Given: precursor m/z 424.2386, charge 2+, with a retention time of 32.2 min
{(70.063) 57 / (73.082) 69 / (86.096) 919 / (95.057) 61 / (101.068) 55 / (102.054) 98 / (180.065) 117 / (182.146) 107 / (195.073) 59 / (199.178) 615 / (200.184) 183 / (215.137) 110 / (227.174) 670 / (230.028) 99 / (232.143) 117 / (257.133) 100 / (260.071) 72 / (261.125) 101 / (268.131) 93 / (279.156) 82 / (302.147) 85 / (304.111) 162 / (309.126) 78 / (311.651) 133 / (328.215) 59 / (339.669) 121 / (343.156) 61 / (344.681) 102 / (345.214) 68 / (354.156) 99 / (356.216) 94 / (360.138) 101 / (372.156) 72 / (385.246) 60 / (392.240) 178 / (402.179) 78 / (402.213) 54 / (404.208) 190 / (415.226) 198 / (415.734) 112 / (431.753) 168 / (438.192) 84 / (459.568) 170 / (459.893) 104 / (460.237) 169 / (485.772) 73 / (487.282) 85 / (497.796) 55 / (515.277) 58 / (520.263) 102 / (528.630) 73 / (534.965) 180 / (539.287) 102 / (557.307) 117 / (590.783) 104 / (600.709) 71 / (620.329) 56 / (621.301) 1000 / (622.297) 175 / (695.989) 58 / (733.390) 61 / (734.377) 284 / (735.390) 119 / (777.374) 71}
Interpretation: LLEM[+15.9949]IGR
Match confidence: 0.90
Other contenders: none in contention
Modifications: oxidation on M4
Formula: C36H66N10O11S
Monoisotopic mass: 846.4633 Da
Precursor error: -0.8 ppm
Explained intensity: 48%
Backbone bonds with an ion: 4 of 6
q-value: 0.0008
Ion assignments:
{(70.063) 57 = ? / (73.082) 69 = ? / (86.096) 919 = imm L/I / (95.057) 61 = ? / (101.068) 55 = ? / (102.054) 98 = imm E / (180.065) 117 = ? / (182.146) 107 = ? / (195.073) 59 = ? / (199.178) 615 = a2 / (200.184) 183 = a2 13C / (215.137) 110 = ? / (227.174) 670 = b2 / (230.028) 99 = ? / (232.143) 117 = y2 / (257.133) 100 = ? / (260.071) 72 = ? / (261.125) 101 = int M[+15.9949]I / (268.131) 93 = ? / (279.156) 82 = ? / (302.147) 85 = y5-H2O 2+ / (304.111) 162 = ? / (309.126) 78 = ? / (311.651) 133 = ? / (328.215) 59 = ? / (339.669) 121 = ? / (343.156) 61 = ? / (344.681) 102 = ? / (345.214) 68 = ? / (354.156) 99 = ? / (356.216) 94 = b3 / (360.138) 101 = ? / (372.156) 72 = ? / (385.246) 60 = ? / (392.240) 178 = parent-CH4SO 2+ / (402.179) 78 = ? / (402.213) 54 = ? / (404.208) 190 = ? / (415.226) 198 = parent-H2O 2+ / (415.734) 112 = ? / (431.753) 168 = ? / (438.192) 84 = ? / (459.568) 170 = ? / (459.893) 104 = ? / (460.237) 169 = ? / (485.772) 73 = ? / (487.282) 85 = ? / (497.796) 55 = ? / (515.277) 58 = ? / (520.263) 102 = ? / (528.630) 73 = ? / (534.965) 180 = ? / (539.287) 102 = ? / (557.307) 117 = ? / (590.783) 104 = ? / (600.709) 71 = ? / (620.329) 56 = ? / (621.301) 1000 = y5 / (622.297) 175 = ? / (695.989) 58 = ? / (733.390) 61 = ? / (734.377) 284 = y6 / (735.390) 119 = ? / (777.374) 71 = ?}

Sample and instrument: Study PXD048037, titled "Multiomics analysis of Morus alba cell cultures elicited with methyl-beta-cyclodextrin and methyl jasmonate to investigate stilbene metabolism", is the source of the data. organism=Morus alba. Conditions of this sample: material: suspension culture cells; extract: total protein, phenol extraction, tryptic digest. Proteolysis was carried out with trypsin. Spectra were recorded on 6550 iFunnel Q-TOF LC/MS using CID fragmentation.